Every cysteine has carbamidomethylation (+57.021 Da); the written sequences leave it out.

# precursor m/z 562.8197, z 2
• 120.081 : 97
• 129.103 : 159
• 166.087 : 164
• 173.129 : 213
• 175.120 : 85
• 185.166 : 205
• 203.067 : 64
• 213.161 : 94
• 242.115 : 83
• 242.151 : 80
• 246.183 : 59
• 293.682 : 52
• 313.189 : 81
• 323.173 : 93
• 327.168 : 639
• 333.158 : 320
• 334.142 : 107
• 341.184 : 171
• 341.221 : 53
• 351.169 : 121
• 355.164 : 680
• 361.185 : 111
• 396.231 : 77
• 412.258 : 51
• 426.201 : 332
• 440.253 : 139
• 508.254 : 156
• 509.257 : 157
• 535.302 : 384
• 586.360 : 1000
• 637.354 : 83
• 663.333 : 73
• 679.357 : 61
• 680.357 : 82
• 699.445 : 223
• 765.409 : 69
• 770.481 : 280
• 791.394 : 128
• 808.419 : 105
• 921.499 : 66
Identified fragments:
246.18: y2 +VK
586.36: y6
293.68: y6^2+
699.45: y7 +L
770.48: y8 +A
355.16: b4
426.20: b5 +A
129.10: y1-H2O
341.22: y7-H2O^2+
327.17: a4
242.12: internal-PGS
341.18: internal-PGSV
440.25: internal-PGSVV
Peptide matches: {"[Gln->pyro-Glu]-QSGVALPGSVVK": "90%"}
Mods: cyclisation to pyroglutamate on the N-terminus
Molecular formula: C50H85N13O16
Calculated monoisotopic mass: 1123.6237 Da
Mass error: +1.0 ppm
Explained intensity: 54%
Cleavages seen: 4 of 11
Species: Mycobacterium tuberculosis
Order taken from the database: Q1-V4, P7-V10, V11-K12

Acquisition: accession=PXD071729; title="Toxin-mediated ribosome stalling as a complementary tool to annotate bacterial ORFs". The sample was taken from Mycobacterium tuberculosis H37Rv. The sample was digested using trypsin. The mass spectrometer used for acquisition was Orbitrap Eclipse.